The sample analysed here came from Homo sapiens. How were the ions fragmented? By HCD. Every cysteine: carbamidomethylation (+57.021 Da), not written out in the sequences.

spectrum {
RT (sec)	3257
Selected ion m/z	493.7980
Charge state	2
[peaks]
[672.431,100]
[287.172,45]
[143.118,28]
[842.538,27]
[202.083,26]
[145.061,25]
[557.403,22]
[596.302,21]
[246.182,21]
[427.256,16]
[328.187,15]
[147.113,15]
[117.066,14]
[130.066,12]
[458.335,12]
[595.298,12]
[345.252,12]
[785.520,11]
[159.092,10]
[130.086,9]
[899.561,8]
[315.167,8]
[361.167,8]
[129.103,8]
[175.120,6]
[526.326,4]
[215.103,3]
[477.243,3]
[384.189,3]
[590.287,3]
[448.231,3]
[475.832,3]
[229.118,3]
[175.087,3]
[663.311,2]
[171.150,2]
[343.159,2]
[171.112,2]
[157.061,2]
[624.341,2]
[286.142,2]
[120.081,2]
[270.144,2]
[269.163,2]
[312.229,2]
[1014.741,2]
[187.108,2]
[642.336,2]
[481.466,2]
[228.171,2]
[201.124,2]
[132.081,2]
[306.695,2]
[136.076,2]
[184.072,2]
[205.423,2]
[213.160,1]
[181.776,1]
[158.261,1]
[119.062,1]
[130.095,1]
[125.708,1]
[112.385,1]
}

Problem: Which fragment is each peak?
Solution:
117.066: a2
129.103: y1-H2O
130.086: y1-NH3
143.118: GI-CO internal
145.061: b2
147.113: y1
171.112: GI internal
184.072: b3-H2O
187.108: DV-CO internal
201.124: ID-CO internal
202.083: b3
213.160: VL internal
215.103: DV internal
228.171: y2-H2O
229.118: ID internal
246.182: y2
286.142: GID internal
287.172: a4
312.229: VLV internal
315.167: b4
328.187: IDV internal
345.252: y3
427.256: DVLV internal
458.335: y4
557.403: y5
624.341: b7-H2O
672.431: y6
785.520: y7
842.538: y8
899.561: y9

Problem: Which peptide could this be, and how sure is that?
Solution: SGGIDVLVVK - 0.99

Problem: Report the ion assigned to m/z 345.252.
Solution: m/z 345.252 represents y3, namely the last 3 residues (VVK), charge 1+.

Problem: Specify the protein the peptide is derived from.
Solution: Phosphatidate phosphatase LPIN3 (LPIN3, Q9BQK8), residues 28 to 37.

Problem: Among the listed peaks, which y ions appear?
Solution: y1, y2, y3, y4, y5, y6, y7, y8 and y9.